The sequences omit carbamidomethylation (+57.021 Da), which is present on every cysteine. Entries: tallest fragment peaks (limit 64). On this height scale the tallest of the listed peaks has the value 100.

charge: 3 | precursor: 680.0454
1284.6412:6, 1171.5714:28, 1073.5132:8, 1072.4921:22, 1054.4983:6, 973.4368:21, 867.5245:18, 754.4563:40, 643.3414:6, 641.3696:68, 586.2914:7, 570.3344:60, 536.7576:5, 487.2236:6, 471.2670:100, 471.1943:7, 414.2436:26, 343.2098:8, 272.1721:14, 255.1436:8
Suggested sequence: LSGGEELTADVVLIAVGAAPR, probability 90%
Calculated monoisotopic mass: 2037.1106 Da; Error: +1.8 ppm; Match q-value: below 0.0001; Protein: Ferredoxin reductase (RAM_09290, A0A9R0U778); Position in protein: 225-245; Taxon: Amycolatopsis mediterranei; Order taken from the database: L1-D10, P20-R21
Assigned peaks: 272.1721 is y2, 343.2098 is y3, 414.2436 is y4, 471.2670 is y5, 570.3344 is y6, 641.3696 is y7, 754.4563 is y8, 867.5245 is y9, 973.4368 is b10, 1171.5714 is b12, 255.1436 is y2-NH3, 1054.4983 is b11-H2O

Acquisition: The sample was obtained from Amycolatopsis mediterranei S699. The sample: material: cells. The protease used was trypsin. Source instrument: Q Exactive.